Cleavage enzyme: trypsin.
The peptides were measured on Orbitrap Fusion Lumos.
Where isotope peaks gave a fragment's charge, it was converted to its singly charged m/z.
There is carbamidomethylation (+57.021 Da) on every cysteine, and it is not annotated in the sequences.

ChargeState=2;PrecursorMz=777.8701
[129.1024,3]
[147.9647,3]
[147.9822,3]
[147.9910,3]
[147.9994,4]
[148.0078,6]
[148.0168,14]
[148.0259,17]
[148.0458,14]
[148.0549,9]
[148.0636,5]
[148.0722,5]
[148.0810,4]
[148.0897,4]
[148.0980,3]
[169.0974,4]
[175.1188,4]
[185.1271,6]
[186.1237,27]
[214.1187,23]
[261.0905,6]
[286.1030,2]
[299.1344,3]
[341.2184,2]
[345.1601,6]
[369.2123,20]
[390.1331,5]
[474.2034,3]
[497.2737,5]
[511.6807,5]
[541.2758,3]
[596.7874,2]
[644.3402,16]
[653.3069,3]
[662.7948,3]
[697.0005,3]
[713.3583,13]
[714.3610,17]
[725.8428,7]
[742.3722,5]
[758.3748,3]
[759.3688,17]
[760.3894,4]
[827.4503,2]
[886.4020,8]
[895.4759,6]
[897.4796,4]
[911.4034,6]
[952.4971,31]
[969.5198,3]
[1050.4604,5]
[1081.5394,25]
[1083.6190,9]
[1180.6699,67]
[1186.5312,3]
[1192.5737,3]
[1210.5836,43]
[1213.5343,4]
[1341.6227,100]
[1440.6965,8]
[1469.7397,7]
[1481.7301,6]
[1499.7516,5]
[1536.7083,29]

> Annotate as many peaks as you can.
ion	m/z
y1	185.13
a2	186.12
b2	214.12
int. ME	261.09
b3	345.16
y3	369.21
int. MEE	390.13
b4	474.20
y4	497.27
y9^2+	541.28
y10-H2O^2+	596.79
y5	644.34
y6	759.37
y7	895.48
b8	911.40
y8	952.50
y9	1081.54
b10	1186.53
y10-H2O	1192.57
y10	1210.58
y11	1341.62
y12	1440.70

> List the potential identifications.
NVMEEGK[Label:13C(6)15N(2)]DFQPSR[Label:13C(6)15N(4)] (confident)

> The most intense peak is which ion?
The signal at m/z 1341.6227 is annotated y11: the last 11 residues (MEEGKDFQPSR), charge 1+.

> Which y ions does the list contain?
y1, y3, y4, y5, y6, y7, y8, y9, y10, y11 and y12.

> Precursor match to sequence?
m/z calculated: 777.8704. Resulting error: -0.4 ppm.

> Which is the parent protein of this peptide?
Coatomer subunit beta' (COPB2, P35606), residues 834 to 846.